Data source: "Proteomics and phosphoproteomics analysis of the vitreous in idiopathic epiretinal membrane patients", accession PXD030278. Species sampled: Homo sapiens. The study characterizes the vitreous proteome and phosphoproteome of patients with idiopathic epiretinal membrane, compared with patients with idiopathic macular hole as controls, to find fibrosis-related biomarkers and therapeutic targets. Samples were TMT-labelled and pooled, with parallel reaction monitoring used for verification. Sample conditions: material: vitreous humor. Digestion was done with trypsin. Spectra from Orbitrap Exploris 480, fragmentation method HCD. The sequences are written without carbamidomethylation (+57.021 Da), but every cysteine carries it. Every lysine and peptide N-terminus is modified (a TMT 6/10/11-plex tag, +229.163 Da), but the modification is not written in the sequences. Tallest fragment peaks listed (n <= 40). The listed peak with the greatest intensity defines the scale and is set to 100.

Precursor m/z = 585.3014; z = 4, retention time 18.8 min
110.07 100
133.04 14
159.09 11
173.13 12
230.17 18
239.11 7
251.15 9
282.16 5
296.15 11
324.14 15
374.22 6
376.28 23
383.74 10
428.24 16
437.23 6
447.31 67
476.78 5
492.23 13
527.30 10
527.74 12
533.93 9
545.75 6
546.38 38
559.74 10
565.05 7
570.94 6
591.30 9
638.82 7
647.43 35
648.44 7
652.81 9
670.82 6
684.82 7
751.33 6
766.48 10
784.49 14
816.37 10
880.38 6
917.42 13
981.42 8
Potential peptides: {"M(+15.99)DVCETHLHWHTVAK": "secure, 99%"}
Modifications: oxidation on M1 | Calculated monoisotopic mass: 2337.1764 Da | Mass error: +0.0 ppm | Share of listed intensity explained: 84% | Cleavages seen: 12 of 14 | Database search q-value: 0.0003 | From protein: Amyloid-beta precursor protein (APP, P05067) | Protein positions: 141-155 | Species: Homo sapiens | Precursor neutral mass: 2337.176 Da | Residues the ladder does not order: M1-D2, L8-H9
Identified fragments:
  376.28 y1
  447.31 y2
  546.38 y3
  647.43 y4
  784.49 y5
  492.23 b2
  591.30 b3
  751.33 b4
  880.38 b5
  981.42 b6
  559.74 b7^2+
  684.82 b9^2+
  766.48 y5-H2O
  383.74 y5-H2O^2+
  476.78 y6-H2O^2+
  428.24 b2-CH4SO
  527.30 b3-CH4SO
  816.37 b5-CH4SO
  917.42 b6-CH4SO
  239.11 internal-TH
  251.15 internal-HL
  296.15 internal-HW-CO
  324.14 internal-HW
  437.23 internal-LHW
  110.07 H immonium
  133.04 C(cam) immonium
  159.09 W immonium
  230.17 intact tag